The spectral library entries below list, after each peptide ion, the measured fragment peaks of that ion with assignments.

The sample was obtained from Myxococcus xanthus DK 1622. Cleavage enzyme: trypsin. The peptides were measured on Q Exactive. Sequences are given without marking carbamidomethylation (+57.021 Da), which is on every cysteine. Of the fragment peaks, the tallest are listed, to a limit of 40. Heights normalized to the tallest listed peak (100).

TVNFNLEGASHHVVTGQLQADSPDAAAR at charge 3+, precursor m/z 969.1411
201.123	51 b2
212.102	9
227.598	11
231.116	28
234.124	27 internal-NF-CO
262.118	31 internal-NF
315.167	53 b3
388.229	54 y4
462.233	12 b4
600.309	35 y6
687.342	100 y7
753.382	10 b14^2
801.388	27 b7-NH3
802.375	60 y8
873.407	90 y9
896.439	13 b17^2
937.471	11
984.444	10 y10-NH3
1001.470	56 y10
1029.492	9
1036.494	14
1044.519	34 y21^2
1100.025	10 y22-H2O^2
1109.041	15 y22^2
1109.529	25
1114.560	52 y11
1165.586	25 y23^2
1166.073	34
1171.563	9
1194.566	12
1299.623	26 y13
1309.600	14
1353.656	36
1380.628	12
1400.685	43 y14
1406.686	10 b13
1467.662	36
1499.752	41 y15
1596.713	10
1598.800	14 y16
Confidence: 99%